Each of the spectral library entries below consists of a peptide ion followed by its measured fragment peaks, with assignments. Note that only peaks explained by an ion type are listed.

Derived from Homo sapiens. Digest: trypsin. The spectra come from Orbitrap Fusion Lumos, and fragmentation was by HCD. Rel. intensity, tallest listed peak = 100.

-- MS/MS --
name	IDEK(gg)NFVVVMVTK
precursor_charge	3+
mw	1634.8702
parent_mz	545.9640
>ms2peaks
147.11 5% y1+
171.15 10% int(VV-CO)
199.14 16% int(VV)
201.12 9% a2+
229.12 16% b2+
248.16 22% y2+
330.19 13% int(VVM)
347.23 13% y3+
429.25 10% int(VVVM)
478.27 28% y4+
577.34 36% y5+
633.30 5% int(EK(gg)NF)
676.41 100% y6+
775.47 21% y7+
861.41 26% b6+
960.47 11% b7+
P(correct): 99%